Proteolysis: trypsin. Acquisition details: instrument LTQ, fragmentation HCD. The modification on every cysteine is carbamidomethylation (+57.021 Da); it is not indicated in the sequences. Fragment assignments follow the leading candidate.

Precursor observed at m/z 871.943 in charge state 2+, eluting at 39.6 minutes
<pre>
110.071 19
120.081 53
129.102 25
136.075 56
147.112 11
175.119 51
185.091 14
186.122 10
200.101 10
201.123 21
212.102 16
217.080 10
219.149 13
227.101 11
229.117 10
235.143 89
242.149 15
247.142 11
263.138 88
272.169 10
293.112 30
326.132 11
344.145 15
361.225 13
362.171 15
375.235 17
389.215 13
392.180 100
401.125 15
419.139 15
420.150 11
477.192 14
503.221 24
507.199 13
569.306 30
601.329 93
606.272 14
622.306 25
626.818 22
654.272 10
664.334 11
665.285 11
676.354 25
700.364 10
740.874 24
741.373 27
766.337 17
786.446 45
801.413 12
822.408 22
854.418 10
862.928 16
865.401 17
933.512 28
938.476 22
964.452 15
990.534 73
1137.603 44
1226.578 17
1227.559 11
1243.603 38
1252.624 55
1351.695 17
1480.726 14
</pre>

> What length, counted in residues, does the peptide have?
Number of residues: 15.

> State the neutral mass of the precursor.
(m/z − 1.00728) × 2 = 1741.871 Da.

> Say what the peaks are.
y1 at 175.119, y3 at 375.235, y5 at 601.329, y7 at 786.446, y8 at 933.512, y9 at 990.534, y10 at 1137.603, y10²⁺ at 569.306, y11 at 1252.624, y11²⁺ at 626.818, y12 at 1351.695, y12²⁺ at 676.354, y13 at 1480.726, y13²⁺ at 740.874, y14²⁺ at 822.408, b2 at 263.138, b3 at 392.180, b5 at 606.272, a2 at 235.143, precursor-H2O²⁺ at 862.928, int GK at 186.122, int TV at 201.123, int PE at 227.101, int EV at 229.117, int YE at 293.112, int EVD-H2O at 326.132, int EVD at 344.145, int VDF at 362.171, imm F at 120.081, imm Y at 136.075, y13²⁺ M+1 at 741.373

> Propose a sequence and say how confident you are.
VYEVDFGFGKPETVR
Assignment confidence: secure

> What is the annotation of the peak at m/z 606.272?
The identity of the m/z 606.272 peak is b5: the first 5 residues (VYEVD), charge 1+.

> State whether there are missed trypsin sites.
No.